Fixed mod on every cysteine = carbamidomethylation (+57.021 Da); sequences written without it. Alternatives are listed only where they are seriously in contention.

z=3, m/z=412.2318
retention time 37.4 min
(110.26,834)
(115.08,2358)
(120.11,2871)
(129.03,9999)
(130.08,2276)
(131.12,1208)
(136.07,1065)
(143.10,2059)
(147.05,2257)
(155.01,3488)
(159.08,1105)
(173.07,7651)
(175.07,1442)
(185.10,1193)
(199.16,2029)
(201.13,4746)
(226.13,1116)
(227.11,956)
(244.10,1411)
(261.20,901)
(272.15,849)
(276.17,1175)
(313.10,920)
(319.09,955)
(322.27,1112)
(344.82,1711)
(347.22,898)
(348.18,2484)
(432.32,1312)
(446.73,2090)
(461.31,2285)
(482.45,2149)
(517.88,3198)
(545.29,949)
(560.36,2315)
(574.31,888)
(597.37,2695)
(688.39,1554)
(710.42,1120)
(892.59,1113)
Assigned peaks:
- y1, 147.05
- y2, 261.20
- y3, 348.18
- y4, 461.31
- y5, 560.36
- y6, 688.39
- y6^2, 344.82
- y8, 892.59
- y8^2, 446.73
- y9^2, 482.45
- y10^2, 517.88
- b2, 201.13
- b3, 272.15
- y1-H2O, 129.03
- a2, 173.07
- a3 or y2-NH3, 244.10
- immonium F, 120.11
Ranking:
1. AEAAGFKVLSNK	0.99
Mods: none
Calculated monoisotopic mass: 1233.6717 Da
Precursor mass error: +1.5 ppm
Backbone bonds with an ion: 9 of 11
Protein match: Ketol-acid reductoisomerase (ilvC, A0ABU5LRT0)
Precursor neutral mass: 1233.674 Da
Order taken from the database: A1-E2, G5-F6

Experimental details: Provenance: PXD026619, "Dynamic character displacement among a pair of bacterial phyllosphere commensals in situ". Species in the dataset: Rhizobium sp. Leaf68 and Sphingomonas sp. Leaf257. Protein cleavage by trypsin. The fragmentation method was HCD, and the measurements were made on Orbitrap Fusion. Fragment m/z values are accurate only to about 0.5.